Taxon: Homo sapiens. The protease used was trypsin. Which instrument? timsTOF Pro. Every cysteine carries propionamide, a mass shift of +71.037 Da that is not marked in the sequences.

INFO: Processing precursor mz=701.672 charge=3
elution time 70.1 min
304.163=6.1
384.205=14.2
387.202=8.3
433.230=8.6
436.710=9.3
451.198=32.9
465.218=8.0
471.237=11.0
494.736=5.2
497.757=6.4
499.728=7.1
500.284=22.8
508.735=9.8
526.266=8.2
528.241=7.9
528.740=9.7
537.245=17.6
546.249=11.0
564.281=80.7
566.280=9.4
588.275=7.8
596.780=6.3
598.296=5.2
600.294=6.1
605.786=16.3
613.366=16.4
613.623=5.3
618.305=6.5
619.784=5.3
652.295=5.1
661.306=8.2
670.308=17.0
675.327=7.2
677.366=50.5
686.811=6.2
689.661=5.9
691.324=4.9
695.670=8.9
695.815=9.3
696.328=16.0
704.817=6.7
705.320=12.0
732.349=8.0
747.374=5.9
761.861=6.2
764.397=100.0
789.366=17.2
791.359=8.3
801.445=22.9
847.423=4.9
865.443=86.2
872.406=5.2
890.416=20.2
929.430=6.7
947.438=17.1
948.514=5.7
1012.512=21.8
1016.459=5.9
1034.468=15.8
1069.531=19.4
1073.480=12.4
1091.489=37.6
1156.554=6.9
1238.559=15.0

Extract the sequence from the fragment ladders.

Precursor m/z = 701.672, charge = 3+, neutral mass = 2101.994 Da.

y fragments, read from the C-terminus, starting with one water and one proton (19.018):
y2 304.163: +285.145 = possibly E + R, or V + W
y3 451.198: +147.035 = M(+15.99)
y4 564.281: +113.083 = L/I
y5 677.366: +113.085 = L/I
y6 764.397: +87.031 = S
y7 865.443: +101.046 = T
y8 1012.512: +147.069 = F
y9 1069.531: +57.019 = G
y10 1156.554: +87.023 = S
Mass difference, last y ion to MH+: 946.45 = an unresolved gap

b ions in order from the N-terminus, measured from a proton (1.007):
b 384.205: +383.198 = an unresolved gap
b 471.237: +87.032 = S
b 618.305: +147.068 = F
b 675.327: +57.022 = G
b 732.349: +57.022 = G
b 789.366: +57.017 = G
b 890.416: +101.050 = T
b 947.438: +57.022 = G
b 1034.468: +87.030 = S
b 1091.489: +57.021 = G
b 1238.559: +147.070 = F

These steps get as far as [383.198]SFGGGTGSGFTSLLM[+15.9949][285.145], leaving the gaps open. I and L are not distinguished.

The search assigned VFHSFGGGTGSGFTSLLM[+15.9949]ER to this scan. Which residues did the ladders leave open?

- VFH: calculated 383.196, observed 383.198
- ER: calculated 285.144, observed 285.145
Total: 2101.989 Da calculated, 2101.994 Da from the precursor.

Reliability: secure
Assignments:
ion	m/z
y2+	304.163
b3+	384.205
y3-CH4SO+	387.202
y7++	433.230
b9-H2O++	436.710
y3+	451.198
b10-H2O++	465.218
b4+	471.237
y8-H2O++	497.757
y4-CH4SO+	500.284
b11-H2O++	508.735
y9-H2O++	526.266
b12-H2O++	537.245
b12++	546.249
y4+	564.281
y11-H2O++	598.296
b5-H2O+	600.294
y5-CH4SO+	613.366
b5+	618.305
b13++	619.784
b14-H2O++	661.306
b14++	670.308
b6+	675.327
y5+	677.366
parent-H2O+++	695.670
b15-H2O++	704.817
b7+	732.349
y6-NH3+	747.374
y6+	764.397
b8+	789.366
y7-CH4SO+	801.445
y7+	865.443
b9-H2O+	872.406
b9+	890.416
b10-H2O+	929.430
b10+	947.438
y8-CH4SO+	948.514
y8+	1012.512
b11-H2O+	1016.459
b11+	1034.468
y9+	1069.531
b12-H2O+	1073.480
b12+	1091.489
y10+	1156.554
b13+	1238.559